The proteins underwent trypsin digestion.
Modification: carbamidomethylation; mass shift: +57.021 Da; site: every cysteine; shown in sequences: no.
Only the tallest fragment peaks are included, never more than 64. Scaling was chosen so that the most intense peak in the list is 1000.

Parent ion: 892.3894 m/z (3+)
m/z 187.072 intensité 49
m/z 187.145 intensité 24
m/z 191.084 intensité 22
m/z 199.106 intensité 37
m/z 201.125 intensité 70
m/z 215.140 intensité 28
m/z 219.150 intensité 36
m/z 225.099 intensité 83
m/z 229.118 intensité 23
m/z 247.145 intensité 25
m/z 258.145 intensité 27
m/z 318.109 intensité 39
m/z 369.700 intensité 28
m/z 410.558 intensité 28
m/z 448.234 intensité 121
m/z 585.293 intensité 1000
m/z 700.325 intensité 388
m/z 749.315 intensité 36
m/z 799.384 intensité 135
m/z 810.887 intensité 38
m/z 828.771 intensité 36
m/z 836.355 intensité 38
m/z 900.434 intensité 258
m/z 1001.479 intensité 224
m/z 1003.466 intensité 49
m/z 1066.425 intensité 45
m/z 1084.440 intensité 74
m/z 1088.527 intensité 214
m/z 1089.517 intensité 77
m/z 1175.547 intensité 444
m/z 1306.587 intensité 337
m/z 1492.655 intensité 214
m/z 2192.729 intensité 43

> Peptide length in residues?
The peptide is 23 residues long.

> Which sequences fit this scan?
VFSHYDSM(ox)TVGEMSSTTVDHCIR
Confidence in the match: very strong, 99%

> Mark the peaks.
585.293 y(4) | 1175.547 y(10) | 700.325 y(5) | 1306.587 y(11) | 900.434 y(7) | 1001.479 y(8) | 1492.655 y(13) | 1088.527 y(9) | 799.384 y(6) | 448.234 y(3) | 225.099 SH internal | 1084.440 b(9) | 201.125 TV internal | 187.072 GE internal | 1066.425 b(9)-H2O | 836.355 b(7) | 219.150 a(2) | 749.315 b(6) | 258.145 TVG internal | 247.145 b(2)

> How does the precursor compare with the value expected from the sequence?
The error is +0.1 ppm relative to the theoretical m/z of 892.3893.